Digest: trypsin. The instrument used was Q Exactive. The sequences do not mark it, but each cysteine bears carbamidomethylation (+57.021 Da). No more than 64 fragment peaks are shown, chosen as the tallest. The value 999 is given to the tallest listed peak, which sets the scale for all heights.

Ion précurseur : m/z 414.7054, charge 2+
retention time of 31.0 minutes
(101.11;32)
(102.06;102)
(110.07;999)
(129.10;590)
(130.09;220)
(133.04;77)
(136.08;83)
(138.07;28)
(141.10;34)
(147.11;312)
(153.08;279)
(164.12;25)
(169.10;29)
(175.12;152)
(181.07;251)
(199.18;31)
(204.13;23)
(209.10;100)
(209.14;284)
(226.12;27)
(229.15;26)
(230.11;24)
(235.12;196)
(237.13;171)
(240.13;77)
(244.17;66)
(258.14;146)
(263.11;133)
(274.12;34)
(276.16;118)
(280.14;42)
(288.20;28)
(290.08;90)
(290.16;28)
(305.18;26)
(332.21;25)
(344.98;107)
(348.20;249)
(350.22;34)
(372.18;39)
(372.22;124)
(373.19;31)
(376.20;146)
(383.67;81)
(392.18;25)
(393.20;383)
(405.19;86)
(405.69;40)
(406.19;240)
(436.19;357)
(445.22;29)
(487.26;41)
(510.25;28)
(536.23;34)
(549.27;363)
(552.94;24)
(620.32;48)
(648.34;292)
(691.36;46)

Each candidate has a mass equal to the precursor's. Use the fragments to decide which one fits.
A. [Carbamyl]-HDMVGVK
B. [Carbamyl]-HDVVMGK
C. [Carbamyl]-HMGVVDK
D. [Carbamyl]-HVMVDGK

[Carbamyl]-HVMVDGK, listed as D.

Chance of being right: 85%
Labelled peaks:
101.11	K immonium
110.07	H immonium
129.10	y1-H2O
130.09	y1-NH3
147.11	y1
153.08	a1
181.07	b1
204.13	y2
280.14	b2
406.19	precursor-NH3^2
510.25	b4
549.27	y5
648.34	y6